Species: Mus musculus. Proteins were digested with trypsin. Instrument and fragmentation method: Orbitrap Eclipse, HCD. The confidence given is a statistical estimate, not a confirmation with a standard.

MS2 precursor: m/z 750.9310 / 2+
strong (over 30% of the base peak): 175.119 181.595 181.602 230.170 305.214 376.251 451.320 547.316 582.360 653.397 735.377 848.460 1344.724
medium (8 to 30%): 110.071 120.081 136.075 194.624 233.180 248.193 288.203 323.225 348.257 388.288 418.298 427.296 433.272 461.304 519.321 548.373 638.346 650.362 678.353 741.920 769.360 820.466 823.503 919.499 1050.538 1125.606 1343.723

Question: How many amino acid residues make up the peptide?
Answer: 9 amino acid residues.

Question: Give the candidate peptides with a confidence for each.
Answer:
- [+304.2071]-AGNMGLAMK[+304.2071], 99%

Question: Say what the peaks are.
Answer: 305.214 intact tag; 348.257 a1; 376.251 b1; 433.272 b2; 451.320 y1; 519.321 a3; 547.316 b3; 582.360 y2; 650.362 a4; 653.397 y3; 678.353 b4; 735.377 b5; 741.920 precursor-H2O 2+; 820.466 a6; 823.503 y5; 848.460 b6; 919.499 b7; 1050.538 b8; 1125.606 y8

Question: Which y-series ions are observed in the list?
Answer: y1, y2, y3, y5 and y8.

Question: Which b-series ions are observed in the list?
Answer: b1, b2, b3, b4, b5, b6, b7 and b8.